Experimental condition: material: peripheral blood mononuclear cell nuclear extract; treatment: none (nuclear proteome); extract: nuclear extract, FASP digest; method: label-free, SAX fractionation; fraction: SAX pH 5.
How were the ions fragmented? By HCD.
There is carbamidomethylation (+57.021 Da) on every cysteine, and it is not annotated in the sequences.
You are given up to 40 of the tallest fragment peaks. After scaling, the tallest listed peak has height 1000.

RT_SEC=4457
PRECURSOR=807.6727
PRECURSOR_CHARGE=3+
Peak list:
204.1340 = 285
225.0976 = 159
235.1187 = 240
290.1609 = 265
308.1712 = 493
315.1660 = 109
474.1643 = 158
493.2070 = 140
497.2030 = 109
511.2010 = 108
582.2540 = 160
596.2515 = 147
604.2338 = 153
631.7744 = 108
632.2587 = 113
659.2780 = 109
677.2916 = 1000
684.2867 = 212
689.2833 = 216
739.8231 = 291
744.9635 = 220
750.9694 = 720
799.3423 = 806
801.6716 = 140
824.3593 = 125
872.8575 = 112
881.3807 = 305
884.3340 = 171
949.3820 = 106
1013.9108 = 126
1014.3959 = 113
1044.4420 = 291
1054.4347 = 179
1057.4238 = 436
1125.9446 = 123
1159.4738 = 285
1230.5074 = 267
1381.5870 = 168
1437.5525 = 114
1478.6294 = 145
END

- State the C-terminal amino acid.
  K = lysine.

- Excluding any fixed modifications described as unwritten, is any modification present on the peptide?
  No, none.

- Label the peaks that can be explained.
  204.13: y2 +GK, 493.21: y4 +CE, 677.29: y6 +PS, 824.36: y7 +F, 881.38: y8 +G, 1044.44: y9 +Y, 1159.47: y10 +D, 1230.51: y11 +A, 684.29: y12++ +H, 949.38: y16++, 1013.91: y17++ +E, 1057.42: y18++ +S, 1125.94: y19++ +H, 750.97: y19+++, 308.17: b3 +AVH, 1054.43: b9, 596.25: b10++ +H, 631.77: b11++ +A, 689.28: b12++ +D, 872.86: b15++ +YGF, 315.17: y3-H2O, 659.28: y6-H2O, 290.16: b3-H2O, 801.67: precursor-H2O+++, 225.10: HS internal, 474.16: PSCE internal

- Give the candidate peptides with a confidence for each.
  AVHSEFMHDHADYGFPSCEGK (0.99)